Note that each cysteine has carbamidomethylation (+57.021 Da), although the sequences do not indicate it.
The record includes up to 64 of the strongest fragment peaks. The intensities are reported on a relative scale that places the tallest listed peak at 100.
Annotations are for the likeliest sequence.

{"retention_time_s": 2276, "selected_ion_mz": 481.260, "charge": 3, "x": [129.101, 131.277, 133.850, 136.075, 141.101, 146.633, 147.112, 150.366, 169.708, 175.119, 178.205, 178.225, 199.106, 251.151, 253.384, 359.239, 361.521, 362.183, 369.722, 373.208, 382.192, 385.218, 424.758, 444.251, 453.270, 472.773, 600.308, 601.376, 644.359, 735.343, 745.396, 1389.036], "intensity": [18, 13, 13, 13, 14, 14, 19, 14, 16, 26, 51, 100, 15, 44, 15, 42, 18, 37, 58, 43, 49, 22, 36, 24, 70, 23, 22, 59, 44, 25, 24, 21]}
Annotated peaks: y_1-18 = 129.101, y_1 = 147.112, y_3 = 373.208, b_3 = 385.218, b_5 = 600.308, y_6 = 644.359
Proposed peptides:
1. K[GG]AASQPTSLAPEK: 99%
Calculated mass: 1440.7573 Da
Matched intensity: 17%
Backbone bonds with an ion: 5 of 12
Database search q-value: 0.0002
Protein match: Membrane-bound acylglycerophosphatidylinositol O-acyltransferase MBOAT7 (MBOAT7, Q96N66)
Residues: 456-468
Observed mass: 1440.758 Da

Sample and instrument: Sample organism: Homo sapiens. Sample conditions: strain: HEK293T; material: cells; genotype: mysterin ATPase mutant (K2426A/K2775A) overexpression; extract: K-ε-GG ubiquitin remnant peptide enrichment. enzyme=trypsin. Fragmentation: HCD; instrument: Orbitrap Fusion Lumos.